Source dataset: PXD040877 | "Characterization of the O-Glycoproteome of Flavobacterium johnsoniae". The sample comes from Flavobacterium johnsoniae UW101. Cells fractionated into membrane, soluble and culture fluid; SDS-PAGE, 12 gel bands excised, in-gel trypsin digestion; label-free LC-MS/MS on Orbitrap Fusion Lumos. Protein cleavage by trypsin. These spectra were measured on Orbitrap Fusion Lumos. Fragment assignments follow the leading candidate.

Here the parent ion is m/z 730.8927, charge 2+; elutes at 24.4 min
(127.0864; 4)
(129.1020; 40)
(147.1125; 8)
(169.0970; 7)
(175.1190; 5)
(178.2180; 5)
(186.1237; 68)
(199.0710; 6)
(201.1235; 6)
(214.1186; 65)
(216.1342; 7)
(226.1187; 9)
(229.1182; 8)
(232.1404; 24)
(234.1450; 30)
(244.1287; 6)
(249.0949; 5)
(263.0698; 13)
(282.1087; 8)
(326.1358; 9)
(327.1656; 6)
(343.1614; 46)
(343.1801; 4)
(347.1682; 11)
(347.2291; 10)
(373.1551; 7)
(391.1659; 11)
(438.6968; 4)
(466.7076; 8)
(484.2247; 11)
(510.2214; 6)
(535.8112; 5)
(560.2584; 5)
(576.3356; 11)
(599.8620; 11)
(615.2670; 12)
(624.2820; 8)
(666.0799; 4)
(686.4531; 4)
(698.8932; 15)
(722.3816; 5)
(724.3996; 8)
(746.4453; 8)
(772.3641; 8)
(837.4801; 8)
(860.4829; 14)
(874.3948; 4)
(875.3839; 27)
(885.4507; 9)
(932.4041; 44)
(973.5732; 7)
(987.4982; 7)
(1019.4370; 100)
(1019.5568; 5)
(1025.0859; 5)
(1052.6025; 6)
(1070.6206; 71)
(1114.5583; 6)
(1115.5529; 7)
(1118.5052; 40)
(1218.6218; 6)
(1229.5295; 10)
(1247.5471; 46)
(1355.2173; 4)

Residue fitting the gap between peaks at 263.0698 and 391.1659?
Between the peaks lies a gap of 128.0961, matching lysine (K), for which the residue mass is 128.0950.

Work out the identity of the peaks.
129.1020 -> y1-H2O+; 147.1125 -> y1+; 199.0710 -> b2-CH4SO+; 216.1342 -> y2-H2O+; 234.1450 -> y2+; 263.0698 -> b2+; 327.1656 -> b3-CH4SO+; 347.2291 -> y3+; 373.1551 -> b3-H2O+; 391.1659 -> b3+; 535.8112 -> y10++; 576.3356 -> y5+; 599.8620 -> y11++; 698.8932 -> prec-CH4SO++; 722.3816 -> prec-NH3++; 746.4453 -> y7+; 772.3641 -> b7+; 860.4829 -> y8+; 885.4507 -> b8+; 973.5732 -> y9+; 1052.6025 -> y10-H2O+; 1070.6206 -> y10+; 1114.5583 -> b10+; 1115.5529 -> b10+ isotope

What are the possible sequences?
M[Oxidation]DKPINGITQISK
Confidence in the match: 99%
Another precursor seems to contribute: NVEVSGPYMHDGR, 2+, precursor 730.83. Ions: 175.1190 -> y1+; 214.1186 -> b2+; 232.1404 -> y2+; 343.1614 -> b3+; 347.1682 -> y3+; 484.2247 -> y4+; 615.2670 -> y5+; 875.3839 -> y7+; 932.4041 -> y8+; 1019.4370 -> y9+; 1118.5052 -> y10+; 1229.5295 -> b11+; 1247.5471 -> y11+